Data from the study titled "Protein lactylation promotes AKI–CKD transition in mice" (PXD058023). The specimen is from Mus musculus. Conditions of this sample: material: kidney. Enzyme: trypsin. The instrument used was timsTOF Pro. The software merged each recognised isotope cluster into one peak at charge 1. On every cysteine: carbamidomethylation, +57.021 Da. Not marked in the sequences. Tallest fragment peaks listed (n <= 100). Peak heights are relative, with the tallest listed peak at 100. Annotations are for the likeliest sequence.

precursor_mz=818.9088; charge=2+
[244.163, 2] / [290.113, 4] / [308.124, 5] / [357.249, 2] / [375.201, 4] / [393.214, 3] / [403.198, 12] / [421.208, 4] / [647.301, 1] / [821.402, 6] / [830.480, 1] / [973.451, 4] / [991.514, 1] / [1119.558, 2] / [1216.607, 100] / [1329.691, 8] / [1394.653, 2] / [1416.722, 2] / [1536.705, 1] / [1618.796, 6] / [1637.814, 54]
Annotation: 244.163 = y(2) | 357.249 = y(3) | 830.480 = y(6) | 1119.558 = y(8) | 1216.607 = y(9) | 1329.691 = y(10) | 1416.722 = y(11) | 308.124 = b(3) | 421.208 = b(4) | 647.301 = b(6) | 290.113 = b(3)-H2O | 403.198 = b(4)-H2O | 393.214 = a(4)
First choice: GYSIPECQK[hydroxyisobutyryl]MLPK (90%)
Elemental formula: C72H117N17O22S2; Mass error: +1.8 ppm; Intensity explained: 65%; Protein match: Citrate synthase, mitochondrial (Cs, Q9CZU6); Position in protein: 95-107; Measured neutral mass: 1635.803 Da